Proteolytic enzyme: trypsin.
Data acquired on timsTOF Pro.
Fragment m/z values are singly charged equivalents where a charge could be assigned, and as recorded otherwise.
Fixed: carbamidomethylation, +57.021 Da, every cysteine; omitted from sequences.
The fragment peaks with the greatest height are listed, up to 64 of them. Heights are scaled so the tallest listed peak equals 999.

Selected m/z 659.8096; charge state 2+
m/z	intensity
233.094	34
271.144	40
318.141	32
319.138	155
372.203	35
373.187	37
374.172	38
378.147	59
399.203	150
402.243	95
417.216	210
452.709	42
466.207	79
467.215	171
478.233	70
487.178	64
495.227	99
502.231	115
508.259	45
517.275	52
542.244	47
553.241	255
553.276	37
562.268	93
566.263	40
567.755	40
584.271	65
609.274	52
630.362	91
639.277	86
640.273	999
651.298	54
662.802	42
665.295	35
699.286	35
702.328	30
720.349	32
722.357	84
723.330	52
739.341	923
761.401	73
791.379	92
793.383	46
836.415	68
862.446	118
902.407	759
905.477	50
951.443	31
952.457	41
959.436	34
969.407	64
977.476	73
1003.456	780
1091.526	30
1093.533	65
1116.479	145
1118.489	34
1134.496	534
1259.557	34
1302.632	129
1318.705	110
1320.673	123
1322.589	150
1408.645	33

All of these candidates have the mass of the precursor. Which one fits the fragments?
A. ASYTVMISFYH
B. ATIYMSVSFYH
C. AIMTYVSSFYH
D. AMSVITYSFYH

C
Matches among the b and y ions: 3 for A, 4 for B, 11 for C and 3 for D.

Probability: 0.99
Peak annotations: internal MT at 233.094, y(2) at 319.138, b(4)-18 at 399.203, b(4) at 417.216, y(3) at 466.207, internal MTYV at 495.227, y(8)^2 at 502.231, y(4) at 553.241, b(5)-18 at 562.268, y(9)^2 at 567.755, y(5) at 640.273, p-17^2 at 651.298, y(6) at 739.341, y(7) at 902.407, y(8) at 1003.456, y(9)-18 at 1116.479, y(9) at 1134.496